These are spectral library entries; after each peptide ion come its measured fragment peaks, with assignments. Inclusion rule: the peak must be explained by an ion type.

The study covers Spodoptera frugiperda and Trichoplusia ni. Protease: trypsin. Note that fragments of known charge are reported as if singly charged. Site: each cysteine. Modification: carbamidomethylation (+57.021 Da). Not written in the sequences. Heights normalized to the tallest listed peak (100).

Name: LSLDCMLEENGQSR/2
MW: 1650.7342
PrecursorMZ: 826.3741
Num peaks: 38
133.04 16 imm C(cam)
158.09 5 y(1)-NH3
173.13 39 a(2)
175.12 25 y(1)
183.11 10 b(2)-H2O
201.12 56 b(2)
229.12 12 internal LD
243.13 5 internal LE
245.13 6 internal ML
262.15 17 y(2)
264.08 8 internal CM-CO
276.06 20 internal DC
292.08 13 internal CM
296.20 16 b(3)-H2O
298.14 8 internal SLD-H2O
316.15 16 internal SLD
389.15 19 internal LDC
390.21 5 y(3)
405.16 9 internal CML
407.11 14 internal DCM
429.23 10 b(4)
447.23 21 y(4)
544.25 10 y(5)-NH3
561.28 43 y(5)
672.30 5 y(6)-H2O
673.29 8 y(6)-NH3
690.32 59 y(6)
801.34 20 y(7)-H2O
819.36 100 y(7)
915.42 8 y(8)-NH3
932.44 97 y(8)
1045.47 7 y(9)-H2O
1063.48 61 y(9)
1206.49 7 y(10)-NH3
1223.51 58 y(10)
1320.53 8 y(11)-H2O
1338.54 55 y(11)
1451.62 10 y(12)
P(correct): 99%

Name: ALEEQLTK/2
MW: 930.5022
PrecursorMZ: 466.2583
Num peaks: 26
129.10 13 y(1)-H2O
130.09 6 y(1)-NH3
147.11 12 y(1)
157.13 100 a(2)
185.13 22 b(2)
197.13 2 internal LT-H2O
215.14 8 internal LT
230.15 4 y(2)-H2O
240.10 5 internal EQ-H2O
241.08 8 internal EE-H2O
242.15 3 internal QL
243.13 4 internal LE
248.16 18 y(2)
258.11 7 internal EQ
259.09 3 internal EE
361.24 13 y(3)
369.14 22 internal EEQ-H2O
387.15 17 internal EEQ
471.29 2 y(4)-H2O
489.30 7 y(4)
500.23 5 internal LEEQ
600.33 4 y(5)-H2O
618.35 14 y(5)
729.37 13 y(6)-H2O
747.39 38 y(6)
860.47 2 y(7)
P(correct): 99%

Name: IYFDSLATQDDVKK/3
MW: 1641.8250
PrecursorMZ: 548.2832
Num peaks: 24
120.08 91 imm F
129.10 38 y(1)-H2O
130.09 14 y(1)-NH3
136.08 100 imm Y
147.11 25 y(1)
249.16 46 a(2)
275.21 13 y(2)
298.14 12 internal DSL-H2O
316.15 11 internal DSL
332.12 19 internal FDS-H2O
350.13 19 internal FDS
374.28 9 y(3)
426.17 5 internal YFD
460.17 6 internal TQDD
489.30 7 y(4)
604.33 8 y(5)
715.36 5 y(6)-NH3
721.35 17 b(6)-H2O
833.44 15 y(7)
886.47 9 y(8)-H2O
904.47 33 y(8)
1017.56 6 y(9)
1104.59 9 y(10)
1219.62 8 y(11)
P(correct): 99%

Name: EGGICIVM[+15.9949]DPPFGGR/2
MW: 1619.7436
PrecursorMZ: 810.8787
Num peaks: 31
133.04 7 imm C(cam)
169.06 3 b(2)-H2O
175.12 3 y(1)
226.08 2 b(3)-H2O
232.14 2 y(2)
244.09 9 b(3)
246.13 8 internal IC-CO
274.12 7 internal IC
289.16 7 y(3)
329.18 6 a(4)
331.14 2 internal GIC
339.17 7 b(4)-H2O
357.18 3 b(4)
362.14 2 internal VM[+15.9949]D
388.16 1 internal GGIC
436.23 2 y(4)
489.21 2 a(5)
499.20 5 b(5)-H2O
517.21 3 b(5)
533.28 5 y(5)
613.31 5 y(6)-NH3
630.34 100 y(6)
745.36 2 y(7)
828.40 2 y(8)-CH4SO
892.40 5 y(8)
927.47 6 y(9)-CH4SO
991.47 7 y(9)
1040.55 3 y(10)-CH4SO
1104.55 3 y(10)
1200.58 4 y(11)-CH4SO
1264.58 3 y(11)
P(correct): 99%

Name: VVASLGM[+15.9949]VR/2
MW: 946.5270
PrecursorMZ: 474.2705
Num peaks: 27
131.08 2 internal AS-CO
143.12 4 internal VA-CO
158.09 2 y(1)-NH3
159.08 4 internal AS
171.11 4 internal VA
171.15 100 a(2)
173.13 5 internal SL-CO
175.12 12 y(1)
199.14 43 b(2)
201.12 2 internal SL
240.13 3 internal VAS-H2O
257.16 3 y(2)-NH3
258.14 3 internal VAS
270.18 5 b(3)
274.19 3 y(2)
339.20 4 b(4)-H2O
414.25 13 y(4)-CH4SO
478.24 17 y(4)
527.33 8 y(5)-CH4SO
591.33 9 y(5)
614.36 21 y(6)-CH4SO
678.36 14 y(6)
685.40 89 y(7)-CH4SO
731.39 2 y(7)-H2O
749.40 36 y(7)
784.47 6 y(8)-CH4SO
848.46 3 y(8)
P(correct): 99%